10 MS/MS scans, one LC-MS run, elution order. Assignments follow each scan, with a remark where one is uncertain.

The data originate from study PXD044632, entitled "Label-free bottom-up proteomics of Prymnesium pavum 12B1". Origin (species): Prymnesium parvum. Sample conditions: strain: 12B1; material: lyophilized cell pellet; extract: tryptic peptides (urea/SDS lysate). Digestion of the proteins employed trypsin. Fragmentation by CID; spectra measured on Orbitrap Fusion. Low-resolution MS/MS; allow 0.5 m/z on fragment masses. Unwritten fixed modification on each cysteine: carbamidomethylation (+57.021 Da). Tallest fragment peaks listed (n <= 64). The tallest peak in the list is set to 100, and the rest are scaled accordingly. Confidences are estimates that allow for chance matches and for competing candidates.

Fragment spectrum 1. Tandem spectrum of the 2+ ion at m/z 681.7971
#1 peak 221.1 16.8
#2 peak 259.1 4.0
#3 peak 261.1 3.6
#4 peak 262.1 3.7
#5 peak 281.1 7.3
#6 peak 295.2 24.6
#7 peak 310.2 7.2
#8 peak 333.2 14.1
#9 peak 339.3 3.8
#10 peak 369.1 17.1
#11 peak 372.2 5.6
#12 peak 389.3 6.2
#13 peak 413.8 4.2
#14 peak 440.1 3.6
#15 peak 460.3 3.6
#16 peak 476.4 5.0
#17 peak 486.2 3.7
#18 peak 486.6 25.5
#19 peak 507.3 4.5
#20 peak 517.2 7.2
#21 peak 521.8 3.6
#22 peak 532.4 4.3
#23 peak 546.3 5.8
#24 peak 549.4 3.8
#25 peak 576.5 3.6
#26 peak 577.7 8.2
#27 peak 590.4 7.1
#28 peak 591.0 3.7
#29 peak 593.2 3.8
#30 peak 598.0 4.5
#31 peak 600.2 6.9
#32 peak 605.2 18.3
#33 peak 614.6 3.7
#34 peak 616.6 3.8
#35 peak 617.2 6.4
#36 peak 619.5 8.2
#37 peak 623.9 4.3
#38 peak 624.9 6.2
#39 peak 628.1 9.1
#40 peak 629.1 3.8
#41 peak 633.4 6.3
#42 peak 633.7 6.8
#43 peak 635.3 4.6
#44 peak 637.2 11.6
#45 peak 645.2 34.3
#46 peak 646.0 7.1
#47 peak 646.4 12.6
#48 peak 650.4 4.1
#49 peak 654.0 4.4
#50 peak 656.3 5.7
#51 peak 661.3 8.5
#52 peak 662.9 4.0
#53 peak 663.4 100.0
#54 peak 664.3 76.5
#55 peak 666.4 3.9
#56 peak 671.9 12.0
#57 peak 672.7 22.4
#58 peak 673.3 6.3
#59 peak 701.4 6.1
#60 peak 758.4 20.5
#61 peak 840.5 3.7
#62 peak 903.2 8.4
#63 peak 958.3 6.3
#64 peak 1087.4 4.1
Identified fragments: no ion series assigned
Call: no reliable match

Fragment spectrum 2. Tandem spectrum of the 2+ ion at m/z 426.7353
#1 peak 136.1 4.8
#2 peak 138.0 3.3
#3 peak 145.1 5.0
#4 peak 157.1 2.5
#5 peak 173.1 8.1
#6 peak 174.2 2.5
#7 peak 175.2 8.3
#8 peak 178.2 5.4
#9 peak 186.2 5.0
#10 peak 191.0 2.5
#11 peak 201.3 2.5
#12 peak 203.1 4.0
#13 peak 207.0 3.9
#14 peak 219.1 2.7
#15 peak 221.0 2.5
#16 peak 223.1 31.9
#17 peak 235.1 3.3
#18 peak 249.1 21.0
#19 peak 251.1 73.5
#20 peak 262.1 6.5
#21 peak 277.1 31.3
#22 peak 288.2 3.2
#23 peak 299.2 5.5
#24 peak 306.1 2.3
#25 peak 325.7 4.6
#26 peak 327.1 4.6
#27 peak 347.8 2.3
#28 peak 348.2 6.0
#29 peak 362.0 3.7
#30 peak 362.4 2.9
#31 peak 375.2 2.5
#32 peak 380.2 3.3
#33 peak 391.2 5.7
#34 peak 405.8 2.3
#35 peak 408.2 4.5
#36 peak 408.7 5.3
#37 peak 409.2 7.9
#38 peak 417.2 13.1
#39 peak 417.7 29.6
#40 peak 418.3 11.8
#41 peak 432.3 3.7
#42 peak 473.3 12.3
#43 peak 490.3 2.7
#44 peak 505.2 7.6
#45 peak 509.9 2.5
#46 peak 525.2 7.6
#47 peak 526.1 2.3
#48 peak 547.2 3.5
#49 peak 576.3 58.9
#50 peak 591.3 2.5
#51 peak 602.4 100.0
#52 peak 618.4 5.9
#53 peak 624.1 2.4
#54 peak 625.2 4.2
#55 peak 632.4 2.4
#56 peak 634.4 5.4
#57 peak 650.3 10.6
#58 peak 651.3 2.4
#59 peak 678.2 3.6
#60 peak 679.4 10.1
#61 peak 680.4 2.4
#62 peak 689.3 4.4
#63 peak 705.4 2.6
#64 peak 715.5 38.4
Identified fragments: 175.2 y1 +R | 288.2 y2 +L | 473.3 y4 +GQ | 602.4 y5 +E | 715.5 y6 +L | 251.1 b2 +HL | 380.2 b3 +E | 157.1 y1-H2O | 547.2 b5-H2O | 223.1 a2 | 417.7 precursor-H2O++
Call: HLEGQLR - 85%; alternatively other - 15%
Calculated monoisotopic mass: 851.4613 Da

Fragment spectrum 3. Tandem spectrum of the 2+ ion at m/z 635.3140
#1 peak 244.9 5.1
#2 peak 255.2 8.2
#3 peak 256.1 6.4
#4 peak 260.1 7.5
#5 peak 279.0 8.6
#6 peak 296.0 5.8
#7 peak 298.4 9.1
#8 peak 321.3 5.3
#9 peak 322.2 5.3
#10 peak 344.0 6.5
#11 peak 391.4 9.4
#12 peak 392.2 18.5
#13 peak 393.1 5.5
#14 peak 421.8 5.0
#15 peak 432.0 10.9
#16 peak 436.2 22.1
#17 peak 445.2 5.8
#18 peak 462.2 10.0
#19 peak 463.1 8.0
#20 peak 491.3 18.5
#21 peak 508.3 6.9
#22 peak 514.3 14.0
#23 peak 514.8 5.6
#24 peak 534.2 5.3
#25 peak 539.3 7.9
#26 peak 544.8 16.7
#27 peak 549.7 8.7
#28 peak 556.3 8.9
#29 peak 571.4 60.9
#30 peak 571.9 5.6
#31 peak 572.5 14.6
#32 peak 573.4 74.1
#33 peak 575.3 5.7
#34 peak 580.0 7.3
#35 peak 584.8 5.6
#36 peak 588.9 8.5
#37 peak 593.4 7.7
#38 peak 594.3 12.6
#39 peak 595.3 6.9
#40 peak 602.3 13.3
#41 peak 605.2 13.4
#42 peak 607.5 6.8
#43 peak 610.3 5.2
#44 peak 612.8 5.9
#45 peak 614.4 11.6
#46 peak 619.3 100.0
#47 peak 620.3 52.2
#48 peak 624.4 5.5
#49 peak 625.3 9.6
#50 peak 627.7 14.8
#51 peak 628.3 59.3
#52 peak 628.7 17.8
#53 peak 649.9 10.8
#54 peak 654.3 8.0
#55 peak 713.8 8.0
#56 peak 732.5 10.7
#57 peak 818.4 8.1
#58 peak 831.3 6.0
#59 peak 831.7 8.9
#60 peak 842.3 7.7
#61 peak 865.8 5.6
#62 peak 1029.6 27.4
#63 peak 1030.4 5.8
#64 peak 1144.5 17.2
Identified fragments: no ion series assigned
Call: unassigned

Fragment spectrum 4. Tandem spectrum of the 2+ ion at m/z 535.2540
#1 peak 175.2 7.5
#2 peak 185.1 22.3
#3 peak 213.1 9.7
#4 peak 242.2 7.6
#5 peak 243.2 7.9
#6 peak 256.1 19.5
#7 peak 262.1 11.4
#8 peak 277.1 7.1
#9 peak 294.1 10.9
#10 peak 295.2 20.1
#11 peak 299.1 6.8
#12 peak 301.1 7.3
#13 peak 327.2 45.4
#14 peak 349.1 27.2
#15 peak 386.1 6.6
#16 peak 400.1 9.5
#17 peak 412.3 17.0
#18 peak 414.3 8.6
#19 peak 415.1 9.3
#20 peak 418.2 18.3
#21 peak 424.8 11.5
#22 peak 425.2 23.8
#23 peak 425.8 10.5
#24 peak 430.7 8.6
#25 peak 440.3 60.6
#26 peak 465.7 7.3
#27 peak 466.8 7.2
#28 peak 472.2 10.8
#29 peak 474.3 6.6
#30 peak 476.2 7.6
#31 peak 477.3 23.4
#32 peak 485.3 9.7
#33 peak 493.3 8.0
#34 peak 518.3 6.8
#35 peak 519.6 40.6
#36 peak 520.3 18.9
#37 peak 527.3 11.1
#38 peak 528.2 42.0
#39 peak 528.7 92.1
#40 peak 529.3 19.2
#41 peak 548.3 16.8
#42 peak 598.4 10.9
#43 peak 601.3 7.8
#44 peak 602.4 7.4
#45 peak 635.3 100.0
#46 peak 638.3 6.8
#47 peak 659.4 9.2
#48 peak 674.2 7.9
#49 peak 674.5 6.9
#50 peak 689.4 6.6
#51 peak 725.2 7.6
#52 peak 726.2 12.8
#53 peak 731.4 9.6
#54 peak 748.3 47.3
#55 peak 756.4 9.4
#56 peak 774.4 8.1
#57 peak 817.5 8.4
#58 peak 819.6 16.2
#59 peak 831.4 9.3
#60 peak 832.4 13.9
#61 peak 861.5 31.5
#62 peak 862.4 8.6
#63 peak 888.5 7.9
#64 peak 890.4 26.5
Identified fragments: no ion series assigned
Call: no peptide assigned

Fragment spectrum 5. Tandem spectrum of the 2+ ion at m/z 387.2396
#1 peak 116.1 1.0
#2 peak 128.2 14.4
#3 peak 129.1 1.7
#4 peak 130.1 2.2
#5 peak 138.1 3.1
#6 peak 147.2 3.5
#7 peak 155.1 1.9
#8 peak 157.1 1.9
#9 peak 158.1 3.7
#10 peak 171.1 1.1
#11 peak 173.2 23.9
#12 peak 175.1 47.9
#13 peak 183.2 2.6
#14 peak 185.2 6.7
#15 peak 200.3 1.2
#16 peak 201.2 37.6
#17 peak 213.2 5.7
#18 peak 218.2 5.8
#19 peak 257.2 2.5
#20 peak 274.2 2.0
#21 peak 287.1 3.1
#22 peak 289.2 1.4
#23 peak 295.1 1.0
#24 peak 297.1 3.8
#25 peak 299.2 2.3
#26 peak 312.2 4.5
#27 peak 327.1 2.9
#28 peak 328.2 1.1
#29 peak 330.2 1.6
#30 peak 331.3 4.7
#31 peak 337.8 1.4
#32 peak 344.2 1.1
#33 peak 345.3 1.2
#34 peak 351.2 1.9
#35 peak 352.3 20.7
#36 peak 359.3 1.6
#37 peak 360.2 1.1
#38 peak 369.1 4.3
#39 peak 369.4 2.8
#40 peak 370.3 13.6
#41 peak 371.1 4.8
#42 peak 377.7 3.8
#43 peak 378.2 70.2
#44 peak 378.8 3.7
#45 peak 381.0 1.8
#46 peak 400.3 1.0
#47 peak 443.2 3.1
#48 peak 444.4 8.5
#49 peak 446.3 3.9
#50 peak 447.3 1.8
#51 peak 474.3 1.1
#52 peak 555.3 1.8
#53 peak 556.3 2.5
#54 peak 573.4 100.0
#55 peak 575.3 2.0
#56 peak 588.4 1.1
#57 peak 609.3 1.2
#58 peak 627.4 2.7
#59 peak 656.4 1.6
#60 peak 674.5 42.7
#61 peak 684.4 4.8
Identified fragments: 147.2 y1 +K | 218.2 y2 +A | 331.3 y3 +I | 444.4 y4 +L | 573.4 y5 +E | 674.5 y6 +T | 201.2 b2 +VT | 443.2 b4 +EL | 627.4 b6 +IA | 130.1 y1-NH3 | 183.2 b2-H2O | 312.2 b3-H2O | 173.2 a2 | 378.2 precursor-H2O++
Call: VTELIAK - 45%; alternatively VTEIIAK - 45%
These differ only by I and L, which have the same mass.

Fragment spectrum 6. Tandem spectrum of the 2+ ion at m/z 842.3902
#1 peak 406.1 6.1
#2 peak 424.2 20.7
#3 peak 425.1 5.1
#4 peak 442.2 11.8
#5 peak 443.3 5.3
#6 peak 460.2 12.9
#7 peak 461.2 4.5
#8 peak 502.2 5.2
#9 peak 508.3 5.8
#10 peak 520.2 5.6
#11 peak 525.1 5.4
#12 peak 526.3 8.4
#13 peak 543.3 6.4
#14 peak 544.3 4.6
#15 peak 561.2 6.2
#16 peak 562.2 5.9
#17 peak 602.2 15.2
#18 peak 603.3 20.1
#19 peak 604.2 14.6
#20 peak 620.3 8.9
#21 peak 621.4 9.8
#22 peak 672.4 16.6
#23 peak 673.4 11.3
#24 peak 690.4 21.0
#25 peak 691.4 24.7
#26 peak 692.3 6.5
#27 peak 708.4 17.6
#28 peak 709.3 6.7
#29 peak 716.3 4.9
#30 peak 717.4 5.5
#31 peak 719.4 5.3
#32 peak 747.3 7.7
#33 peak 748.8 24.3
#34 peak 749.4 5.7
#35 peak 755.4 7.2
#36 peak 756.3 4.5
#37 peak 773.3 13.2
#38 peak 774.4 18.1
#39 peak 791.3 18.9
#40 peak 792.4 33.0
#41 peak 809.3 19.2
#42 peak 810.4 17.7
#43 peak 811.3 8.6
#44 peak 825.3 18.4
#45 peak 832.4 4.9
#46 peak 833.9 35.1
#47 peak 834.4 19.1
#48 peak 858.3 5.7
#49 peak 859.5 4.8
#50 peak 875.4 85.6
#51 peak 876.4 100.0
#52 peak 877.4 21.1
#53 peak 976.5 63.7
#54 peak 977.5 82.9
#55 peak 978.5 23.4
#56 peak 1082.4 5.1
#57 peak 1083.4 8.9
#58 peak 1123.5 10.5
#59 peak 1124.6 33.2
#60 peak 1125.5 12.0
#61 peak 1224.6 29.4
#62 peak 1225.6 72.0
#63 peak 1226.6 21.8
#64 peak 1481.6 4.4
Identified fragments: no ion series assigned
Call: no reliable match

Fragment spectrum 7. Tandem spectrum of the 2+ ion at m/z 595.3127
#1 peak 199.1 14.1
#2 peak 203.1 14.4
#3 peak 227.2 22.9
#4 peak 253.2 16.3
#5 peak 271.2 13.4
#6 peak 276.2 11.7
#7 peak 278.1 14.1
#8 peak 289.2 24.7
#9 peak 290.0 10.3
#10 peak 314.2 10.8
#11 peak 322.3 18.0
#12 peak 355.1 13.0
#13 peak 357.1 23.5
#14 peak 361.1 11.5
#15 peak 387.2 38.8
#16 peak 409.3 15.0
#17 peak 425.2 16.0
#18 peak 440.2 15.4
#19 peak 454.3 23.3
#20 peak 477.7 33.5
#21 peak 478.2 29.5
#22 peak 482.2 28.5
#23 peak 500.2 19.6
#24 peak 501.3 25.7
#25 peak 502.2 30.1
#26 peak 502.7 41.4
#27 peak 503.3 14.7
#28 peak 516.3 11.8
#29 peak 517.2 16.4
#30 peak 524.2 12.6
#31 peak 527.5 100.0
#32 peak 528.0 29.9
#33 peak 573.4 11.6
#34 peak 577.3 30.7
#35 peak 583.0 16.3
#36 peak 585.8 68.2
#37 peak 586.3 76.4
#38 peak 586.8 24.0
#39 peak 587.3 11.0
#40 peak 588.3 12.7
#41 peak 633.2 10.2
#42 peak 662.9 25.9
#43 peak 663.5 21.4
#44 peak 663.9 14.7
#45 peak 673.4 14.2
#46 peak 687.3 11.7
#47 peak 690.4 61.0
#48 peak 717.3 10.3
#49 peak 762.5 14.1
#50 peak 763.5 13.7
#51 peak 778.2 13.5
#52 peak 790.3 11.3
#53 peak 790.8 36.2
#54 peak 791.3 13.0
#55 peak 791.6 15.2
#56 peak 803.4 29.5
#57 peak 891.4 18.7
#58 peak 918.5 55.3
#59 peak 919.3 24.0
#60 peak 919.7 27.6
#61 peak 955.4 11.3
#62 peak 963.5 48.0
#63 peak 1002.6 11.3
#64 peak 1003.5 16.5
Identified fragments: 633.2 y6 | 690.4 y7 +G | 803.4 y8 +I | 963.5 y9 +C | 227.2 b2 +IL | 387.2 b3 +C | 500.2 b4 +I | 199.1 a2 | 586.3 precursor-H2O++
Call: ILCIGLDNSGK - 65%; alternatively other - 35%

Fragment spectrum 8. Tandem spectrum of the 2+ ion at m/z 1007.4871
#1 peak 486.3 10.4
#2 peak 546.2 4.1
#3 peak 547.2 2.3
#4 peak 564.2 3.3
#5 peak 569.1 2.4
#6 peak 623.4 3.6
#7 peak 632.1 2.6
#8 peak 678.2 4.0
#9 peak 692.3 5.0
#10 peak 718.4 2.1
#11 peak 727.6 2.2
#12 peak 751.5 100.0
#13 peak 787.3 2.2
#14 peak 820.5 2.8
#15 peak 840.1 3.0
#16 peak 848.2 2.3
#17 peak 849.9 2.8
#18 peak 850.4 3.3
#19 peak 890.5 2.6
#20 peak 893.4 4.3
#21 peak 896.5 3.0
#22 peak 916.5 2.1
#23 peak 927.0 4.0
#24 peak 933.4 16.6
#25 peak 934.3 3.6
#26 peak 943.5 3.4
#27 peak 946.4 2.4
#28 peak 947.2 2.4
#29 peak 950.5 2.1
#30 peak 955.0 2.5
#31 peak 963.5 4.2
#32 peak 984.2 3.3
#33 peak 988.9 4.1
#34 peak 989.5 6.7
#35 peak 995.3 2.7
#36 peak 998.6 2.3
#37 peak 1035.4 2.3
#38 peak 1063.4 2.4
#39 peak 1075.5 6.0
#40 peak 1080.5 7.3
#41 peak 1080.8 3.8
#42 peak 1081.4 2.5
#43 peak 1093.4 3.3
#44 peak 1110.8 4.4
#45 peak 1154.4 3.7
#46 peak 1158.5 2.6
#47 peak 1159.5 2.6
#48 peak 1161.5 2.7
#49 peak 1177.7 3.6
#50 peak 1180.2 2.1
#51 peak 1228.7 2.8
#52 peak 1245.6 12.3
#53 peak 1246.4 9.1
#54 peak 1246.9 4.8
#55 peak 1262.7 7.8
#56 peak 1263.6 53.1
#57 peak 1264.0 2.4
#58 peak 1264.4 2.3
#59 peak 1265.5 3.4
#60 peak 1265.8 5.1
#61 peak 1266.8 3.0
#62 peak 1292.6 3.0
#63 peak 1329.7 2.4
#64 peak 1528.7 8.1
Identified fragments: no ion series assigned
Call: no reliable match

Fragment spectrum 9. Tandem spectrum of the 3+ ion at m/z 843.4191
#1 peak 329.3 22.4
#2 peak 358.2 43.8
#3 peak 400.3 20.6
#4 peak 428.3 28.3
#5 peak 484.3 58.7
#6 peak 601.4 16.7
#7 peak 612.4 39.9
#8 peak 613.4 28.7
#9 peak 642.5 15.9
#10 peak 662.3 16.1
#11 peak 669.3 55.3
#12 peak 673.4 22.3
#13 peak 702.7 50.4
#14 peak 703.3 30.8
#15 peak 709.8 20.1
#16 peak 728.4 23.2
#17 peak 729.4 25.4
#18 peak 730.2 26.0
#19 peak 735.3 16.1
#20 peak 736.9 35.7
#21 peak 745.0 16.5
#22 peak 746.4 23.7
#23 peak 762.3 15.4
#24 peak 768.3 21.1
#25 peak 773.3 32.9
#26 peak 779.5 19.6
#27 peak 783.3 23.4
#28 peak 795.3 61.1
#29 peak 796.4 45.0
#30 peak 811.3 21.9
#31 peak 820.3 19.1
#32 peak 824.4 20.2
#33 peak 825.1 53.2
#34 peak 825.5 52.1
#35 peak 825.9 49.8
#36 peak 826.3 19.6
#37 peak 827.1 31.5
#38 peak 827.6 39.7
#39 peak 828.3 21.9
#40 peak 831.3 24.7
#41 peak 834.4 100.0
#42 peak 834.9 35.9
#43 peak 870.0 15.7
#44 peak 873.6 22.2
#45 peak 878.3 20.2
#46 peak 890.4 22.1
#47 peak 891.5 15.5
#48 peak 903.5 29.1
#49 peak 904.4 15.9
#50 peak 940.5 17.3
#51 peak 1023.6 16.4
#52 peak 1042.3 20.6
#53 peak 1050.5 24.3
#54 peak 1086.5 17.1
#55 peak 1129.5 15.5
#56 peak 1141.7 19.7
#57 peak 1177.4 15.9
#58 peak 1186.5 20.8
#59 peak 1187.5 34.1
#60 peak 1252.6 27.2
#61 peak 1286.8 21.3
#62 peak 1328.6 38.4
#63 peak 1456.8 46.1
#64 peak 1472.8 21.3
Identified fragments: no ion series assigned
Call: unidentified

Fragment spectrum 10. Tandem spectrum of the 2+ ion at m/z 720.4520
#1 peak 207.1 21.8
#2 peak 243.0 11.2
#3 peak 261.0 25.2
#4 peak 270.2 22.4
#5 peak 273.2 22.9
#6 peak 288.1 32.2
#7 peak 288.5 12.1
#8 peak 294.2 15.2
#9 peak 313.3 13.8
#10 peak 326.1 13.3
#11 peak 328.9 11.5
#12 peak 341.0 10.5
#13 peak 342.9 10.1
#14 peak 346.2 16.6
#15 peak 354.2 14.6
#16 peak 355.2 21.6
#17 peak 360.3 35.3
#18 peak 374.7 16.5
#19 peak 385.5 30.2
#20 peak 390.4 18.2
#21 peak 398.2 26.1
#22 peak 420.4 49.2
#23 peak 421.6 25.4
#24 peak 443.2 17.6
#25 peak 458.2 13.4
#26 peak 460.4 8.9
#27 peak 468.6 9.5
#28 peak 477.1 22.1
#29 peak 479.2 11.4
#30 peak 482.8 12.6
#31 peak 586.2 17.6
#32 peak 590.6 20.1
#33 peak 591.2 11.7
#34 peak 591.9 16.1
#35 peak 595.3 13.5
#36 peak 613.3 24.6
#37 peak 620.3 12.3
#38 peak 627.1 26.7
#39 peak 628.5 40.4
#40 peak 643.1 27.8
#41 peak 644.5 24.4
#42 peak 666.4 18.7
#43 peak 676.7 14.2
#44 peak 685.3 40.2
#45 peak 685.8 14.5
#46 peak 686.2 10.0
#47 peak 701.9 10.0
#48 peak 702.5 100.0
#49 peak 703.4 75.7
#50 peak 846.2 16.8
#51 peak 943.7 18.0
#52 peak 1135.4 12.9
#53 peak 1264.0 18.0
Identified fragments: no ion series assigned
Call: not identified